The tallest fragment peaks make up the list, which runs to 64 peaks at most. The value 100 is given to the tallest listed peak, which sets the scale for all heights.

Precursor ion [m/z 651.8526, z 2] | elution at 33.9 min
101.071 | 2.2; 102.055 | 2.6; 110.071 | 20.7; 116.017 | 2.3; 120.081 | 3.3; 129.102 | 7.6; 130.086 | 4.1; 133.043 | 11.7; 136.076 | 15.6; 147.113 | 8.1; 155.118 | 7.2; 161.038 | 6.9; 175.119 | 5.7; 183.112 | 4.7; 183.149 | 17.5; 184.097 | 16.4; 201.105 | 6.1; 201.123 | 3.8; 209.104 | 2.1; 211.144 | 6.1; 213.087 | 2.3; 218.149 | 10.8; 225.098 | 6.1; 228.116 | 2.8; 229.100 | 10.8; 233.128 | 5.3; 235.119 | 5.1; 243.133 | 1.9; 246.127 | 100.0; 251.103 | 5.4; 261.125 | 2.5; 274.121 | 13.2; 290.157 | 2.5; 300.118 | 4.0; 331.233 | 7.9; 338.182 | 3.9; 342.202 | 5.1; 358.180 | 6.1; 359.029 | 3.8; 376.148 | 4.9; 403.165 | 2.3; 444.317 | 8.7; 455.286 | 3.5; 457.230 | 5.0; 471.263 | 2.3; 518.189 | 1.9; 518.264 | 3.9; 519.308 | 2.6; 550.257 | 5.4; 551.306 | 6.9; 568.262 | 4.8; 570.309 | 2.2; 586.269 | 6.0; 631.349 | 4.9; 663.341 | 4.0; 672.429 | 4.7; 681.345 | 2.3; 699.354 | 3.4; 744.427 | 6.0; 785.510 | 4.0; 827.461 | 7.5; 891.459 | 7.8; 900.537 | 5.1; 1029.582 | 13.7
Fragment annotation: 246.127 a2 | 1029.582 y8 | 274.121 b2 | 133.043 a1 | 218.149 y2 | 444.317 y4 | 147.113 y1 | 331.233 y3 | 129.102 y1-H2O | 586.269 internal EDLK(succ) | 900.537 y7 | 342.202 internal LK(succ) | 457.230 internal DLK(succ) | 672.429 y5 | 130.086 y1-NH3 | 785.510 y6 | 201.123 y2-NH3 | 455.286 internal LK(succ)L | 102.055 imm(E) | 403.165 b3 | 570.309 internal DLK(succ)L | 518.189 b4 | 243.133 internal IE
Proposed sequence: C(cam)IEDLK(succ)LLAK, probability 0.99
Modifications: carbamidomethylation on C1 and succinylation on K6; Formula: C57H99N13O19S; Precursor error: +0.4 ppm; Intensity explained: 49%; Precursor neutral mass: 1301.691 Da; Order not fixed by the main ion series: C1-I2

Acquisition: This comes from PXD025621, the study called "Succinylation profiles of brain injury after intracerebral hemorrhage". Organism of origin: Mus musculus. Sample details: strain: C57BL/6; material: brain tissue; treatment: sham (saline injection); time: 3 days after surgery; extract: succinyllysine-enriched peptides. Proteolytic enzyme: trypsin. Acquisition details: instrument Q Exactive HF, fragmentation HCD.